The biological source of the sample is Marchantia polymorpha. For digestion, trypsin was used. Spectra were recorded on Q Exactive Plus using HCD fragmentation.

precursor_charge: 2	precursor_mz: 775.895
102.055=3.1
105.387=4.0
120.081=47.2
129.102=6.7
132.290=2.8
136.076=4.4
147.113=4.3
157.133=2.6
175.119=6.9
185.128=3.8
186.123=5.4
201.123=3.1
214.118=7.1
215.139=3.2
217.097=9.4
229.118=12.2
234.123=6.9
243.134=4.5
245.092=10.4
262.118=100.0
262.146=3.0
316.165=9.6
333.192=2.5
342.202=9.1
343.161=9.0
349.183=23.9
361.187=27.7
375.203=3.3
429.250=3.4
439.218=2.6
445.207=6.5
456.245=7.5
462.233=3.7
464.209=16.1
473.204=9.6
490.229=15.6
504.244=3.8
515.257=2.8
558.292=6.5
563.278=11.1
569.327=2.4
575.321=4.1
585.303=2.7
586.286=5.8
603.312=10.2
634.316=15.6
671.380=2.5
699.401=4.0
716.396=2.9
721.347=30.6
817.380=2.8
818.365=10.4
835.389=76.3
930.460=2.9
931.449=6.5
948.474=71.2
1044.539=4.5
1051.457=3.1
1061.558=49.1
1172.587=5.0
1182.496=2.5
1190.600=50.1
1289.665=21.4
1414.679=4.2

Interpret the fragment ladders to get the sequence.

For the precursor at m/z 775.895 in charge state 2+, the neutral mass is 1549.775 Da.

y-ion ladder, read starting at the C-terminus, from H2O plus a proton (19.018):
y1 175.119: +156.101 = R
y3 349.183: +174.064 = a mass that would fit S + S
y4 464.209: +115.026 = D
y5 563.278: +99.069 = V
y6 634.316: +71.038 = A
y7 721.347: +87.031 = S
y8 835.389: +114.042 = N
y9 948.474: +113.085 = L/I
y10 1061.558: +113.084 = L/I
y11 1190.600: +129.042 = E
y12 1289.665: +99.065 = V
From the last y ion to the whole peptide (MH+): 261.12 = a mass that would fit F + N

Take a proton (1.007) as the start and read the b series from the N-terminus:
b2 262.118: +261.111 = a mass that would fit F + N
b3 361.187: +99.069 = V
b4 490.229: +129.042 = E
b5 603.312: +113.083 = L/I
b6 716.396: +113.084 = L/I

Sequence with mass gaps: <gap 261.111>VELLNSAVD<gap 174.064>R. L stands for leucine or isoleucine, which have the same mass.

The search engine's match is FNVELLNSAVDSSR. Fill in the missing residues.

The gap of 261.111 is FN, calculated 261.111.
The gap of 174.064 is SS, calculated 174.064.
The whole peptide comes to 1549.774 Da, against 1549.775 measured.

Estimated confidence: very strong, 99%
Assigned peaks: {"102.055": "E immonium", "120.081": "F immonium", "175.119": "y1+", "186.123": "int NV-CO", "201.123": "int VE-CO", "214.118": "int NV", "215.139": "int EL-CO", "229.118": "int VE", "234.123": "a2+", "243.134": "int EL", "245.092": "b2-NH3+", "262.118": "b2+", "333.192": "a3+", "342.202": "int VEL", "343.161": "int NVE", "349.183": "y3+", "361.187": "b3+", "456.245": "int NVEL", "462.233": "a4+", "464.209": "y4+", "473.204": "b4-NH3+", "490.229": "b4+", "563.278": "y5+", "575.321": "a5+", "585.303": "b5-H2O+", "586.286": "b5-NH3+", "603.312": "b5+", "634.316": "y6+", "716.396": "b6+", "721.347": "y7+", "817.380": "y8-H2O+", "818.365": "y8-NH3+", "835.389": "y8+", "930.460": "y9-H2O+", "931.449": "y9-NH3+", "948.474": "y9+", "1044.539": "y10-NH3+", "1061.558": "y10+", "1172.587": "y11-H2O+", "1190.600": "y11+", "1289.665": "y12+"}